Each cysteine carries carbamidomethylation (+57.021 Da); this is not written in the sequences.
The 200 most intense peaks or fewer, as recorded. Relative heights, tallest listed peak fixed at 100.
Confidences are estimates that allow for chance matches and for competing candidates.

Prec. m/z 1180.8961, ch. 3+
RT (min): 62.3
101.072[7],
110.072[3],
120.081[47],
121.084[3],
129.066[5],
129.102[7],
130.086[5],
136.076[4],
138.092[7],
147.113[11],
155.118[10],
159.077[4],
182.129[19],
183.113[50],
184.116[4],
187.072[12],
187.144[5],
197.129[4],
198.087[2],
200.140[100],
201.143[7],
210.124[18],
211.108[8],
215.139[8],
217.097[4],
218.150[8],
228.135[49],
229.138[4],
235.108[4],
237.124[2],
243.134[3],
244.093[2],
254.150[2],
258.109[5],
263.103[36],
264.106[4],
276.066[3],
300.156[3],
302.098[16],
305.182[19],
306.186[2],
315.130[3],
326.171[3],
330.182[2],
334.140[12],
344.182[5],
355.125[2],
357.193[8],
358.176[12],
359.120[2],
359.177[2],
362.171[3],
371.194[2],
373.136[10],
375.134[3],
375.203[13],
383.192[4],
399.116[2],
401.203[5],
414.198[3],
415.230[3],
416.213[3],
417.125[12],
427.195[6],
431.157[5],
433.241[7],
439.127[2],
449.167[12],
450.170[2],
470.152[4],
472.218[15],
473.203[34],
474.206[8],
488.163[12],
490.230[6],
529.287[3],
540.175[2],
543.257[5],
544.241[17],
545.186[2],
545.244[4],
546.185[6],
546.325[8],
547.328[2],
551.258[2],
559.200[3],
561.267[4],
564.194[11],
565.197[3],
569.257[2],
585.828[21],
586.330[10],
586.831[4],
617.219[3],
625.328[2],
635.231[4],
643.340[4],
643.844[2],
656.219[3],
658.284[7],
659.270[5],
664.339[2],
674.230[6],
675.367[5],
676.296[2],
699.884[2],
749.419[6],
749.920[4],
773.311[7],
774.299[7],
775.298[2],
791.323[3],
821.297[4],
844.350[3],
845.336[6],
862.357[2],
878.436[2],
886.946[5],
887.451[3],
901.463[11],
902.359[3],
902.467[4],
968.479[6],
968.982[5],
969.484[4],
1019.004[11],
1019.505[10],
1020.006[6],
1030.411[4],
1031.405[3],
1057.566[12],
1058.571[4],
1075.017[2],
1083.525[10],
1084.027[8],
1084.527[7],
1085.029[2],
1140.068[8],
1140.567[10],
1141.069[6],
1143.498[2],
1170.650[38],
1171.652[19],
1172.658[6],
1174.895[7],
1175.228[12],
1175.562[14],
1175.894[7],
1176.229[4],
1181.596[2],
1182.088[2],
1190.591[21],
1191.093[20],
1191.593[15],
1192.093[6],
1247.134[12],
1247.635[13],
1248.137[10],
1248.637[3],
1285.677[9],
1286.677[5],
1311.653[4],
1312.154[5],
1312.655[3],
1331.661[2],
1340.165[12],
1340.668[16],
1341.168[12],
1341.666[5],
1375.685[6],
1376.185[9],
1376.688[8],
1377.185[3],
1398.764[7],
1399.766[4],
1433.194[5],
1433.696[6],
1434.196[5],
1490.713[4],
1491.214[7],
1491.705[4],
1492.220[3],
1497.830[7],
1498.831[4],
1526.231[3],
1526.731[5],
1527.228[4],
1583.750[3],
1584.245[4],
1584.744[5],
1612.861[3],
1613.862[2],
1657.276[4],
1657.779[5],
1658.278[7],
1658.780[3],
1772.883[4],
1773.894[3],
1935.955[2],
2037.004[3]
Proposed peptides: {"QVFDADDAGEITLETYCDVLDIRPEELQSAK": "confident"}
Molecular formula: C152H238N38O57S | Theoretical neutral mass: 3539.6614 Da | Error: +1.4 ppm | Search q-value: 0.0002 | Stretches of unproven order: Q1-V2, P24-E25
Ions assigned: y1 (147.11), y2 (218.15), y3 (305.18), y4 (433.24), y5 (546.33), y6 (675.37), y8 (901.46), y9 (1057.57), y9++ (529.29), y10 (1170.65), y10++ (585.83), y11 (1285.68), y11++ (643.34), y12 (1398.76), y12++ (699.88), y13 (1497.83), y13++ (749.42), y14 (1612.86), y15 (1772.88), y15++ (886.95), y16 (1935.96), y16++ (968.48), y17 (2037.00), y17++ (1019.00), y18++ (1083.53), y19++ (1140.07), y20++ (1190.59), y21++ (1247.13), y22++ (1311.65), y23++ (1340.17), y24++ (1375.69), y25++ (1433.19), y26++ (1490.71), y27++ (1526.23), y28++ (1583.75), y29++ (1657.28), b2 (228.14), b3 (375.20), b4 (490.23), b5 (561.27), b6 (676.30), b7 (791.32), b8 (862.36), y1-H2O (129.10), y1-NH3 (130.09), y4-H2O (415.23), y4-NH3 (416.21), y15-NH3++ (878.44), y18-NH3++ (1075.02), y23-NH3++ (1331.66), b2-H2O (210.12), b2-NH3 (211.11), b3-H2O (357.19), b3-NH3 (358.18), b4-H2O (472.22), b4-NH3 (473.20), b5-H2O (543.26), b5-NH3 (544.24), b6-H2O (658.28), b6-NH3 (659.27), b7-H2O (773.31), b7-NH3 (774.30), b8-H2O (844.35), b8-NH3 (845.34), b9-NH3 (902.36), b10-H2O (1030.41), b11-H2O (1143.50), a1 (101.07), a2 (200.14), p-H2O+++ (1174.90), AG internal (129.07), SA internal (159.08), DA internal (187.07), IT-CO internal (187.14), IT-H2O internal (197.13), IT internal (215.14), FD-CO internal (235.11), EI internal (243.13), DAG internal (244.09), AGE internal (258.11), FD internal (263.10), CD internal (276.07), GEI internal (300.16), DAD internal (302.10), EIT-H2O internal (326.17), FDA internal (334.14), EIT internal (344.18), DDAG internal (359.12), VFD internal (362.17), ELQ internal (371.19), ADDA internal (373.14), CDV internal (375.13), GEIT internal (401.20), DADD internal (417.13), YCD internal (439.13), FDAD internal (449.17), TYCD internal (540.18), F immonium (120.08), Y immonium (136.08), F immonium 13C (121.08), a2 13C (201.14), b2 13C (229.14), FD internal 13C (264.11), y3 13C (306.19), b3-NH3 13C (359.18), FDAD internal 13C (450.17), b4-NH3 13C (474.21), b5-NH3 13C (545.24), y5 13C (547.33), y10++ 13C (586.33), y10++ 13C2 (586.83), y11++ 13C (643.84), y13++ 13C (749.92), b7-NH3 13C (775.30), y15++ 13C (887.45), y8 13C (902.47), y16++ 13C (968.98), y16++ 13C2 (969.48), y17++ 13C (1019.51), y17++ 13C2 (1020.01), y9 13C (1058.57), y18++ 13C (1084.03), y18++ 13C2 (1084.53), y18++ 13C3 (1085.03), y19++ 13C (1140.57), y19++ 13C2 (1141.07), y10 13C (1171.65), y10 13C2 (1172.66), p-H2O+++ 13C (1175.23), p-H2O+++ 13C2 (1175.56), p-H2O+++ 13C3 (1175.89), y20++ 13C (1191.09), y20++ 13C2 (1191.59), y20++ 13C3 (1192.09), y21++ 13C (1247.64), y21++ 13C2 (1248.14), y21++ 13C3 (1248.64), y11 13C (1286.68), y22++ 13C (1312.15), y22++ 13C2 (1312.66), y23++ 13C (1340.67), y23++ 13C2 (1341.17), y23++ 13C3 (1341.67), y24++ 13C (1376.19), y24++ 13C2 (1376.69), y24++ 13C3 (1377.19), y12 13C (1399.77), y25++ 13C (1433.70), y25++ 13C2 (1434.20), y26++ 13C (1491.21), y26++ 13C2 (1491.71), y13 13C (1498.83), y27++ 13C (1526.73), y27++ 13C2 (1527.23), y28++ 13C (1584.25), y28++ 13C2 (1584.74), y14 13C (1613.86), y29++ 13C (1657.78), y29++ 13C2 (1658.28), y29++ 13C3 (1658.78), y15 13C (1773.89)

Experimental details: The biological source of the sample is Macrostomum lignano. Experimental condition: strain: DV1; material: tail tissue; extract: deglycosylated. The protein sample was treated with trypsin for digestion. Measured on Q Exactive (HCD).